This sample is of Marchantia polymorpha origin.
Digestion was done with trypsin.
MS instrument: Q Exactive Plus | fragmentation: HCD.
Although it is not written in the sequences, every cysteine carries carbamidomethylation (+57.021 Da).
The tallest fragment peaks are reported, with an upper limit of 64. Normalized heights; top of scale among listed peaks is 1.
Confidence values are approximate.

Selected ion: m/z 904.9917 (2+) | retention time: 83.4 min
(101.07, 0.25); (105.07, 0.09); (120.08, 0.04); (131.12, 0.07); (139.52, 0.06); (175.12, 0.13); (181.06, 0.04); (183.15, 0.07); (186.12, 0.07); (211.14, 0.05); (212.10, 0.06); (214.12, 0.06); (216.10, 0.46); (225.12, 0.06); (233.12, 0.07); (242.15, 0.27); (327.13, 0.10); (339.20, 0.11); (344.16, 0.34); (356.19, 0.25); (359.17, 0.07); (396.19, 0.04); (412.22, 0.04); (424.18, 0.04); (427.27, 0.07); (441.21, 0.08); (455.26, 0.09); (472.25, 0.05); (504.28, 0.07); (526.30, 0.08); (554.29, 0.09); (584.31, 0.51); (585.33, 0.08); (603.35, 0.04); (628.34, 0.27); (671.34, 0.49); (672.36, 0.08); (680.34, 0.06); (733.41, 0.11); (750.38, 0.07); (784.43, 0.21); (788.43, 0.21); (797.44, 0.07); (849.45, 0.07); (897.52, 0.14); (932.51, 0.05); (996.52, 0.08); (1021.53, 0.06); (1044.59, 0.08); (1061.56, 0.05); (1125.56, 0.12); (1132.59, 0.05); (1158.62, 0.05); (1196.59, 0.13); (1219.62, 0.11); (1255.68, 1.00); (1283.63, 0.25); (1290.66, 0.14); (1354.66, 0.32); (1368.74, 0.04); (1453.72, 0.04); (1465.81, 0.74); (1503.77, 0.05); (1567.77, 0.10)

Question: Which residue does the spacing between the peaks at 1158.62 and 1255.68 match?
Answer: The gap comes to 97.06. The residue that fits is proline (P), residue mass 97.05.

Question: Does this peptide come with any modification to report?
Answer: No modification to report.

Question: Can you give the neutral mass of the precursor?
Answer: The m/z less the proton mass (1.00728), all multiplied by 2, is 1807.969 Da.

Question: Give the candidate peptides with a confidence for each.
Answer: SQQPLPNFLISPPSQR (confidence 90%)

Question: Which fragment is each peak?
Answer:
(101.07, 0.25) [imm(Q)]; (105.07, 0.09) [unassigned]; (120.08, 0.04) [imm(F)]; (131.12, 0.07) [unassigned]; (139.52, 0.06) [unassigned]; (175.12, 0.13) [y1]; (181.06, 0.04) [unassigned]; (183.15, 0.07) [int PL-CO]; (186.12, 0.07) [unassigned]; (211.14, 0.05) [int PL]; (212.10, 0.06) [int PN]; (214.12, 0.06) [unassigned]; (216.10, 0.46) [b2]; (225.12, 0.06) [unassigned]; (233.12, 0.07) [unassigned]; (242.15, 0.27) [unassigned]; (327.13, 0.10) [b3-NH3]; (339.20, 0.11) [int QPL]; (344.16, 0.34) [b3]; (356.19, 0.25) [unassigned]; (359.17, 0.07) [int PNF]; (396.19, 0.04) [unassigned]; (412.22, 0.04) [unassigned]; (424.18, 0.04) [b4-NH3]; (427.27, 0.07) [unassigned]; (441.21, 0.08) [b4]; (455.26, 0.09) [unassigned]; (472.25, 0.05) [int LPNF]; (504.28, 0.07) [unassigned]; (526.30, 0.08) [a5]; (554.29, 0.09) [b5]; (584.31, 0.51) [y5]; (585.33, 0.08) [unassigned]; (603.35, 0.04) [unassigned]; (628.34, 0.27) [y11++]; (671.34, 0.49) [y6]; (672.36, 0.08) [unassigned]; (680.34, 0.06) [unassigned]; (733.41, 0.11) [y13++]; (750.38, 0.07) [unassigned]; (784.43, 0.21) [y7]; (788.43, 0.21) [y14-H2O++]; (797.44, 0.07) [y14++]; (849.45, 0.07) [unassigned]; (897.52, 0.14) [y8]; (932.51, 0.05) [unassigned]; (996.52, 0.08) [unassigned]; (1021.53, 0.06) [unassigned]; (1044.59, 0.08) [y9]; (1061.56, 0.05) [unassigned]; (1125.56, 0.12) [unassigned]; (1132.59, 0.05) [unassigned]; (1158.62, 0.05) [y10]; (1196.59, 0.13) [unassigned]; (1219.62, 0.11) [unassigned]; (1255.68, 1.00) [y11]; (1283.63, 0.25) [unassigned]; (1290.66, 0.14) [unassigned]; (1354.66, 0.32) [unassigned]; (1368.74, 0.04) [unassigned]; (1453.72, 0.04) [unassigned]; (1465.81, 0.74) [y13]; (1503.77, 0.05) [unassigned]; (1567.77, 0.10) [unassigned]

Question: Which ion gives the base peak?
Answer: The peak at m/z 1255.68 is y11: the last 11 residues (PNFLISPPSQR), charge 1+.

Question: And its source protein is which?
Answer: Uncharacterized protein (Mp_1g18680, A0AAF6ARM8), residues 597 to 612 (shared; other genes: 1).